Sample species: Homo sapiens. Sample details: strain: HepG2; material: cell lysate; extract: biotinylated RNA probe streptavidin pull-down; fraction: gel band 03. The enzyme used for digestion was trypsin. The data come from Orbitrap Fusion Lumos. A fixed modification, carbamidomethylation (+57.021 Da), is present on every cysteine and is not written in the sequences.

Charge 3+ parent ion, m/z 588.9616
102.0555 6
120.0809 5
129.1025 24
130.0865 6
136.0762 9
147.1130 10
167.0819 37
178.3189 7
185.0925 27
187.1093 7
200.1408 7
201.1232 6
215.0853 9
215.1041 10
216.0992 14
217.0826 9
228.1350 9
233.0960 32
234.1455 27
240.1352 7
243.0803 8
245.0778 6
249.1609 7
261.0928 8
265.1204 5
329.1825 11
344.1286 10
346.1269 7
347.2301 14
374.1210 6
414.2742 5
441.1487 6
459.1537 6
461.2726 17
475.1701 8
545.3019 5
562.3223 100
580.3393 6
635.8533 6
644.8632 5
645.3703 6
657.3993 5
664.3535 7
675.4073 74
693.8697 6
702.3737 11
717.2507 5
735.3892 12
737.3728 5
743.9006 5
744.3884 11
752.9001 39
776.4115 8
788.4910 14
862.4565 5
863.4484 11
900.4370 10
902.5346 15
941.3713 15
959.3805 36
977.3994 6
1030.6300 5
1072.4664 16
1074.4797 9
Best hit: EMTN[+0.9840]EEKNIITNLSK 99%
Mods: deamidation on N4 | Molecular formula: C73H125N19O29S | Error: +1.0 ppm | Cleavages seen: 13 of 14 | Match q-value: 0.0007 | Protein match: DNA topoisomerase 1 (TOP1, P11387) | Position in protein: 285-299 | Measured neutral mass: 1763.863 Da
Peak identities: 147.1130 y1 +K, 234.1455 y2 +S, 347.2301 y3 +L, 461.2726 y4 +N, 562.3223 y5 +T, 675.4073 y6 +I, 788.4910 y7 +I, 902.5346 y8 +N, 1030.6300 y9 +K, 580.3393 y10++ +E, 644.8632 y11++ +E, 702.3737 y12++ +N[+0.9840], 752.9001 y13++ +T, 261.0928 b2 +EM, 977.3994 b8, 129.1025 y1-H2O, 130.0865 y1-NH3, 657.3993 y6-H2O, 635.8533 y11-H2O++, 743.9006 y13-H2O++, 744.3884 y13-NH3++, 243.0803 b2-H2O, 344.1286 b3-H2O, 459.1537 b4-H2O, 959.3805 b8-H2O, 1072.4664 b9-H2O, 102.0555 a1, 233.0960 a2, 200.1408 NI-CO internal, 201.1232 LS internal, 216.0992 TN internal, 217.0826 TN[+0.9840] internal, 228.1350 NI internal, 245.0778 N[+0.9840]E internal, 329.1825 ITN internal, 346.1269 TN[+0.9840]E internal, 374.1210 N[+0.9840]EE internal, 475.1701 TN[+0.9840]EE internal, 645.3703 y11++ isotope